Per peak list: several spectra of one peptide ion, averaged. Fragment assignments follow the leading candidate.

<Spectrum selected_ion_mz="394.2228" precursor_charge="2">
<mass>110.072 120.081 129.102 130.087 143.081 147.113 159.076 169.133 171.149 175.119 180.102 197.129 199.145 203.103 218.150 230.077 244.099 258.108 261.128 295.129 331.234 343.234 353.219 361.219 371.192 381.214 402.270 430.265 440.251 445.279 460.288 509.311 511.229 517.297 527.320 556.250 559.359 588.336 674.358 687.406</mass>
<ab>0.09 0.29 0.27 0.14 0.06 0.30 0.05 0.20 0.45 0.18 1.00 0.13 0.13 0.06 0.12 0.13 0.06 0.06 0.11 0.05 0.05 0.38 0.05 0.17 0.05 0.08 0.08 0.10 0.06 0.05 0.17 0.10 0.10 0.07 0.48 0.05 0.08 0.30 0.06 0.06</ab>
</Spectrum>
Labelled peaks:
y5	527.320
y3	343.234
y1	147.113
y1-18	129.102
y1-17	130.087
b2-64	197.129
b2	261.128
y5-18	509.311
y4	430.265
b4-64	381.214
y6	674.358
What it could be:
1. LM[Oxidation]PSPVK | 0.99
Bonds covered: 5 of 6; Species: Escherichia coli

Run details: The sample was prepared from Escherichia coli. Which fragmentation method? HCD.